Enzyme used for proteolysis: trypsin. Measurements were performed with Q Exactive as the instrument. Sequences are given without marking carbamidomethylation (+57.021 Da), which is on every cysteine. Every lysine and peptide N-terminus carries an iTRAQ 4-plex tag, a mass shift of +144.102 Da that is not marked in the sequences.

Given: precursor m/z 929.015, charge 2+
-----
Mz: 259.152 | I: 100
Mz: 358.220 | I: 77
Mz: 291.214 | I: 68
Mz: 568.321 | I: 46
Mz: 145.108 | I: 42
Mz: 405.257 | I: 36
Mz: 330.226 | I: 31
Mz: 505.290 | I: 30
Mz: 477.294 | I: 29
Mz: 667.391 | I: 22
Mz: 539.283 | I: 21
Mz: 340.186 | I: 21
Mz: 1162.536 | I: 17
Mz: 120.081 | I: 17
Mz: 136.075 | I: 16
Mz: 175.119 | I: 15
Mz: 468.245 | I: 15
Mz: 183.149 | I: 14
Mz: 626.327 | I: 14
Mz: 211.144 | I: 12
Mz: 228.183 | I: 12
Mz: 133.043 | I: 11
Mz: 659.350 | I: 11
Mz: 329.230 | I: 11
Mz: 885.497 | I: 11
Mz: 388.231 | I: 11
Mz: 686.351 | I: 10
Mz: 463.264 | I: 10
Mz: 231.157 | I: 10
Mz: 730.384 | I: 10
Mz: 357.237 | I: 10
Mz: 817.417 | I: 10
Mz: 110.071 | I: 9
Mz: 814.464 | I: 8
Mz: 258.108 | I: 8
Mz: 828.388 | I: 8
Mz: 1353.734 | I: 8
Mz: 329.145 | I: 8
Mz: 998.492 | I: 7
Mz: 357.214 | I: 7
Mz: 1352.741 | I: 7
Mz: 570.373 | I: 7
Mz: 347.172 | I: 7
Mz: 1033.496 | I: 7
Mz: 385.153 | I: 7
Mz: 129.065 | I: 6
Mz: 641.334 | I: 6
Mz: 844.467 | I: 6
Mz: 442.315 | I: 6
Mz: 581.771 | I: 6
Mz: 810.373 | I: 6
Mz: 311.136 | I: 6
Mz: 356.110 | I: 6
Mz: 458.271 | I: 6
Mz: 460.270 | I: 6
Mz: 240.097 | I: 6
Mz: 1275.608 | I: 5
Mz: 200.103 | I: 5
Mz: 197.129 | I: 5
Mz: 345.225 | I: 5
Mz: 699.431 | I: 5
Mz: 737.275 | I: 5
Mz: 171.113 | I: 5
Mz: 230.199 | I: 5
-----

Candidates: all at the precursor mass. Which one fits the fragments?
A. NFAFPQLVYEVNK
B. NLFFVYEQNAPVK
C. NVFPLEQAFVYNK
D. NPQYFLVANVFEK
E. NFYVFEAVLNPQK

C, peptide NVFPLEQAFVYNK. The number of matched b and y ions is 3 for A, 2 for B, 11 for C, 2 for D and 2 for E.

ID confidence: 99%
Labelled peaks:
mz,ion
291.214,y1
405.257,y2
568.321,y3
667.391,y4
814.464,y5
885.497,y6
1352.741,y10
259.152,b1
358.220,b2
505.290,b3
844.467,b6
388.231,y2-NH3
231.157,a1
330.226,a2
477.294,a3
183.149,int PL-CO
200.103,int QA
211.144,int PL
240.097,int EQ-H2O
258.108,int EQ
311.136,int EQA-H2O
329.145,int EQA
340.186,int PLE
347.172,int QAF
468.245,int PLEQ
539.283,int PLEQA
686.351,int PLEQAF
120.081,Imm-F
136.075,Imm-Y
145.108,intact tag
1353.734,y10 13C